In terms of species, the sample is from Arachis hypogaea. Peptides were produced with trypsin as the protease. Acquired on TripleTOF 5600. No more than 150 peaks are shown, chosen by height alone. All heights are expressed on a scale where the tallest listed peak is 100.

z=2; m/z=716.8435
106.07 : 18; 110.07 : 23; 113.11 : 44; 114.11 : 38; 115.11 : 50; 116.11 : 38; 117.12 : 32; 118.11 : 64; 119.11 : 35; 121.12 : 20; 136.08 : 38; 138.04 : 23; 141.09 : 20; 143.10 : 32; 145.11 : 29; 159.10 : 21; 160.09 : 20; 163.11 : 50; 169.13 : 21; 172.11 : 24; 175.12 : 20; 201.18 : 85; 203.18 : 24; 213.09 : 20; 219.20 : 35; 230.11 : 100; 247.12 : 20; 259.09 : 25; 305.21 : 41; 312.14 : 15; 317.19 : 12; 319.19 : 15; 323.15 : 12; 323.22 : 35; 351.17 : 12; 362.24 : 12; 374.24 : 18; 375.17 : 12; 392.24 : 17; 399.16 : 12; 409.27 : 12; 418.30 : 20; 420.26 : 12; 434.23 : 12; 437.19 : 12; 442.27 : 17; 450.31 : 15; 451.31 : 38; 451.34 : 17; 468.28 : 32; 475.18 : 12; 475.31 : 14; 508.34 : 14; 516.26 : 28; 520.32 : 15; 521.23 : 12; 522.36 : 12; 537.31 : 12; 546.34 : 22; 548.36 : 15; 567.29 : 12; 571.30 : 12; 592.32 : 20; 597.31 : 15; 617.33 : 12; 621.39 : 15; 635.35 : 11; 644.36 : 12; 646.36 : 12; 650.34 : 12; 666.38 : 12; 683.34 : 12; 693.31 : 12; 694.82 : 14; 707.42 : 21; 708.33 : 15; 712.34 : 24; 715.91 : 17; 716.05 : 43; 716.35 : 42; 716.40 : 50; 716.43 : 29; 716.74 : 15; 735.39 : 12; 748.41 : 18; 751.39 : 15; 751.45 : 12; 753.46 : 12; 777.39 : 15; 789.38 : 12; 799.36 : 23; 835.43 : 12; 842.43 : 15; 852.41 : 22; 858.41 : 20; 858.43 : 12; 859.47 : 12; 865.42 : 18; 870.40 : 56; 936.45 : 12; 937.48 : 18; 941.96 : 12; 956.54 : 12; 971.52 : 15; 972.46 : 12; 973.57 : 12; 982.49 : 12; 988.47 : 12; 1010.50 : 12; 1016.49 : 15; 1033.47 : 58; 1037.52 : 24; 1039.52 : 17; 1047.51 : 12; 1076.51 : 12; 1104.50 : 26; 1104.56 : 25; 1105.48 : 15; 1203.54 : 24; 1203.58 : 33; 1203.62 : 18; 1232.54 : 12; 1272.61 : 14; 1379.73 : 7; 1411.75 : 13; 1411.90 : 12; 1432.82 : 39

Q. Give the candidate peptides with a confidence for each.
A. [iTRAQ8plex]-YEN[Deamidated]SAYAVPN
Estimated probability: 0.99

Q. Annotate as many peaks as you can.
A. reporter ion 113.11 | reporter ion 114.11 | reporter ion 115.11 | reporter ion 116.11 | reporter ion 117.12 | reporter ion 118.11 | reporter ion 119.11 | reporter ion 121.12 | immonium Y 136.08 | y(2)-NH3 213.09 | y(2) 230.11 | b(1) 468.28 | b(2) 597.31 | prec-NH3++ 708.33 | b(3) 712.34 | b(4) 799.36 | b(5)-H2O 852.41 | b(5) 870.40 | b(6) 1033.47 | a(7) 1076.51 | b(7) 1104.50 | b(8) 1203.58

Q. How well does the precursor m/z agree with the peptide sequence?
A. Compared with the calculated m/z (716.8485), the error amounts to -7.0 ppm.

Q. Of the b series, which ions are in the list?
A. b1, b2, b3, b4, b5, b6, b7 and b8.

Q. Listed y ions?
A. y2.

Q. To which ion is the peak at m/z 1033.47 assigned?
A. m/z 1033.47 is due to b(6), that is, the first 6 residues (YENSAY), charge 1+.